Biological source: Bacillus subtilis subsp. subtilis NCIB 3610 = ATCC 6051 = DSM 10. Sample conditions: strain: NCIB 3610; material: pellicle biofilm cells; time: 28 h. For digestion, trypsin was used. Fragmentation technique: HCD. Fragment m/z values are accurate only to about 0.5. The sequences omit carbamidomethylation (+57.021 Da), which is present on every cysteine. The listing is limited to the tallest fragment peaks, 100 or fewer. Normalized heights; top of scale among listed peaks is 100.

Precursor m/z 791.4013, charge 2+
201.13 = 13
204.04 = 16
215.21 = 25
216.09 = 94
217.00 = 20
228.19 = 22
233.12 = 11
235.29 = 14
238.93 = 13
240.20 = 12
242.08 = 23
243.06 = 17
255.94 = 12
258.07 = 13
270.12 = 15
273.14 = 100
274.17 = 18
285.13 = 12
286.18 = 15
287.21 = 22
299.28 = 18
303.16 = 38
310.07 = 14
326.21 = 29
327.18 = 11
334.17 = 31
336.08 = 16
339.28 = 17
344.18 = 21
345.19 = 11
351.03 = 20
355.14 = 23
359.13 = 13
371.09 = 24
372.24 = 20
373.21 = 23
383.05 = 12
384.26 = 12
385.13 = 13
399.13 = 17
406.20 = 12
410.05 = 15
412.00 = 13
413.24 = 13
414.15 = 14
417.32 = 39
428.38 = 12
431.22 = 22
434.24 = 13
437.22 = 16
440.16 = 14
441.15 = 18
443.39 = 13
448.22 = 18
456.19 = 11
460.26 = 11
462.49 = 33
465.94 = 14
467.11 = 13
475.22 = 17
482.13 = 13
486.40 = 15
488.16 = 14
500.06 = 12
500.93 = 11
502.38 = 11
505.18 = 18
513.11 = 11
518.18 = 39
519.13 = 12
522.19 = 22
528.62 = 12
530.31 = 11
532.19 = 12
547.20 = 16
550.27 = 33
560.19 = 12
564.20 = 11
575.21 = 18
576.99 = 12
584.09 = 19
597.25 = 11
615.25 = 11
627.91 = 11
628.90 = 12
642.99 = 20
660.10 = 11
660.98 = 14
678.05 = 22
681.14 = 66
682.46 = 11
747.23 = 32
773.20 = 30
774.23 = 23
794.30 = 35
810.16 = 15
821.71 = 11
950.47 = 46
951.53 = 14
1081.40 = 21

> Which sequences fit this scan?
  SQGVEMGVIYSQVGK (confidence 0.99)

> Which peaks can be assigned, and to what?
204.04: y2
216.09: b2
273.14: b3
285.13: y3-H2O
303.16: y3
344.18: a4
355.14: b4-NH3
413.24: y4-H2O
431.22: y4
518.18: y5
519.13: y5 isotope
615.25: b6-NH3
681.14: y6
794.30: y7
950.47: y9
951.53: y9 isotope
1081.40: y10

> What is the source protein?
Uncharacterized protein YitP (yitP, O06751), residues 93 to 107.

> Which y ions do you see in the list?
y2, y3, y4, y5, y6, y7, y9 and y10.